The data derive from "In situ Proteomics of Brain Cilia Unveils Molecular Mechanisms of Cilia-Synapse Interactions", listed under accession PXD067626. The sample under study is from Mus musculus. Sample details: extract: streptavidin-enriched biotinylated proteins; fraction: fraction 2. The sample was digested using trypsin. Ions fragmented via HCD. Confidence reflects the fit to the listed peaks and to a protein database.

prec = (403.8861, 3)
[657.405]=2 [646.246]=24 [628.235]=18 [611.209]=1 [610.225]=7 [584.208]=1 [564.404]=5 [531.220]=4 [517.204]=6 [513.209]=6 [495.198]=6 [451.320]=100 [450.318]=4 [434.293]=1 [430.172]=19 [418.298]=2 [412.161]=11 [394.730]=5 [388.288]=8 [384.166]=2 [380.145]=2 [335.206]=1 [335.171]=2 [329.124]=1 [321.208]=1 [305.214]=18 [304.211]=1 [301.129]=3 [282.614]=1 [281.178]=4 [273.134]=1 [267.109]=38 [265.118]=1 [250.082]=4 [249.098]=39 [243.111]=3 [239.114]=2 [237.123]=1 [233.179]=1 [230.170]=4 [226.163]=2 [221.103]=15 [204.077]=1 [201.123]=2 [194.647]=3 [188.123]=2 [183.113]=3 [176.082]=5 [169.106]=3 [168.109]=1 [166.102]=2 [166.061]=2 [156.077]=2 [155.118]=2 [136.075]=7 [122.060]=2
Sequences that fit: {"EHYTDLK(+304.21)": 0.98}
PTMs: a TMTpro tag on K7
Matched intensity: 74%
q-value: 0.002
Precursor neutral mass: 1208.636 Da
Order not shown by the fragments: E1-H2
Peak annotations:
136.075 imm(Y)
226.163 y1++
237.123 int(YT-CO)
239.114 a2
249.098 b2-H2O
265.118 int(YT)
267.109 b2
273.134 int(HY-CO)
301.129 int(HY)
305.214 intact tag
380.145 int(YTD)
412.161 b3-H2O
430.172 b3
434.293 y1-NH3
451.320 y1
513.209 b4-H2O
517.204 int(HYTD)
531.220 b4
564.404 y2
628.235 b5-H2O
646.246 b5